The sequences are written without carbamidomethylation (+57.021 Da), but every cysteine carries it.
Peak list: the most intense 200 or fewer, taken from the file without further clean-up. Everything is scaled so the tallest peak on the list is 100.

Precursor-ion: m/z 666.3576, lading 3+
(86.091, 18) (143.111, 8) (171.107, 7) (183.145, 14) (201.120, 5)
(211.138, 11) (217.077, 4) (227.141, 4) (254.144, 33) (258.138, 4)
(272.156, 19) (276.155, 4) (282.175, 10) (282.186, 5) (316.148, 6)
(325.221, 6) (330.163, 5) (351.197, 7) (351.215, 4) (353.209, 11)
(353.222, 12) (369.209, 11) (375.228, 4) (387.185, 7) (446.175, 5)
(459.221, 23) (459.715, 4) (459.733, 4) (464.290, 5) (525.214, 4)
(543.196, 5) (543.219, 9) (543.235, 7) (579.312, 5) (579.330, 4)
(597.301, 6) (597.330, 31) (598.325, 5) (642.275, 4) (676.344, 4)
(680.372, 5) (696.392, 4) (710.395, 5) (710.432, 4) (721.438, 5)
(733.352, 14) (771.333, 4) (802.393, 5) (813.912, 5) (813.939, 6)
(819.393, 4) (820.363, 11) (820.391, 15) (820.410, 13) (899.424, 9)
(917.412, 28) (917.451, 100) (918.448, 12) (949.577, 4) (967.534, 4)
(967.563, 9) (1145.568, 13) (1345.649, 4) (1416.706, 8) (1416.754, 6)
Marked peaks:
- y8+, 917.451
- y8++, 459.221
- b3+, 272.156
- y7+, 820.391
- y6+, 733.352
- y10+, 1145.568
- y8+ 13C, 918.448
- b4-H2O+, 353.222
- y8-H2O+, 899.424
- internal-PSGWD, 543.219
- y13+, 1416.706
- internal-ASID, 387.185
- internal-SID, 316.148
- y15++, 813.912
- b8-H2O+, 721.438
- y12+, 1345.649
- y3+, 375.228
- y2+, 276.155
- b10+, 967.534
ID: GLTVPIASIDIPSGWDVEK, probability 99%
Formula: C91H145N21O29
Monoisotopic mass: 1996.0517 Da
Precursor mass error: -0.4 ppm
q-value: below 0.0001
Protein: NAD(P)H-hydrate epimerase (NAXE, Q8NCW5)
Taxon: Homo sapiens
Observed mass: 1996.051 Da
Order not shown by the fragments: G1-T3, P5-I6, S8-I9, G14-D16, E18-K19

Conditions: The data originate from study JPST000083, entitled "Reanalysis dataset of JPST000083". The biological source of the sample is Homo sapiens. Deep proteome profiling of a human induced pluripotent stem cell line by single-shot LC-MS/MS on a two-meter monolithic silica C18 capillary column without prefractionation. there are no experimental groups. Recorded for this sample: strain: 414C2 induced pluripotent stem cell line; material: cells. Enzyme: trypsin. Which instrument? TripleTOF 5600.